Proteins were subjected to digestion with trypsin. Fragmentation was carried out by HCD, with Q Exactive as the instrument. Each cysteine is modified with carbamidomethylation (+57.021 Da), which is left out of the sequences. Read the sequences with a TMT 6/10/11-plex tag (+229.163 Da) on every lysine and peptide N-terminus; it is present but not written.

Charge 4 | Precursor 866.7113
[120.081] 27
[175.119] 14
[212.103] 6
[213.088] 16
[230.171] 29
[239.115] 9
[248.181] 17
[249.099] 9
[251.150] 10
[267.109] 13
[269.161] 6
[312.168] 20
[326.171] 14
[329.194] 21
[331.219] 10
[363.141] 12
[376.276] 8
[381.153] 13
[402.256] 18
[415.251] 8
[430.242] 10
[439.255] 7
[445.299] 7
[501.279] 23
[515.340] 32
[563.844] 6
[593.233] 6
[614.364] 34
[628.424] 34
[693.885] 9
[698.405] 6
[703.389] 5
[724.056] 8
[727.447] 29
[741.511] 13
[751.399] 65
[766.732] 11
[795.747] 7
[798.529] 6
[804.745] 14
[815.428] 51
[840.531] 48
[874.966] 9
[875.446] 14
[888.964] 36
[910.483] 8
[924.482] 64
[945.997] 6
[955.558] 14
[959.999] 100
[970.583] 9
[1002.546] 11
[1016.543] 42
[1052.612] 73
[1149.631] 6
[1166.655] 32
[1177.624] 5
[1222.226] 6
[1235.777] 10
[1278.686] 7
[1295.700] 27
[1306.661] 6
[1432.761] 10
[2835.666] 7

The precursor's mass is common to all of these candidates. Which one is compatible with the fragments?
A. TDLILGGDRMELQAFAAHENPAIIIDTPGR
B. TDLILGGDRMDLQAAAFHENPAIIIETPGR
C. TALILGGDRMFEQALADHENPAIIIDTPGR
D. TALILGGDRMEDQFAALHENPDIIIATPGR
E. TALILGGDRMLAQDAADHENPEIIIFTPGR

Final answer: D, TALILGGDRMEDQFAALHENPDIIIATPGR. The counts of b and y ions that match are 12 for A, 4 for B, 19 for C, 30 for D and 11 for E.

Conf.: almost certain
What each peak is: y1 (175.119); y3 (329.194); y4 (430.242); y5 (501.279); y6 (614.364); y7 (727.447); y8 (840.531); y9 (955.558); y10 (1052.612); y11 (1166.655); y12 (1295.700); y13 (1432.761); b1 (331.219); b2 (402.256); b3 (515.340); b4 (628.424); b5 (741.511); b6 (798.529); b8 (970.583); b9^2 (563.844); b11^2 (693.885); b12^2 (751.399); b13^2 (815.428); b14^2 (888.964); b15^2 (924.482); b16^2 (959.999); b17^2 (1016.543); b19^3 (766.732); b20^3 (804.745); b22^3 (875.446); y3-NH3 (312.168); y11-NH3 (1149.631); internal-NP (212.103); internal-PD (213.088); internal-HE-CO (239.115); internal-HE-H2O (249.099); internal-LH (251.150); internal-HE (267.109); internal-PDI (326.171); internal-HEN-H2O (363.141); internal-HEN (381.153); internal-PDII (439.255); imm(F) (120.081); tag ion (230.171)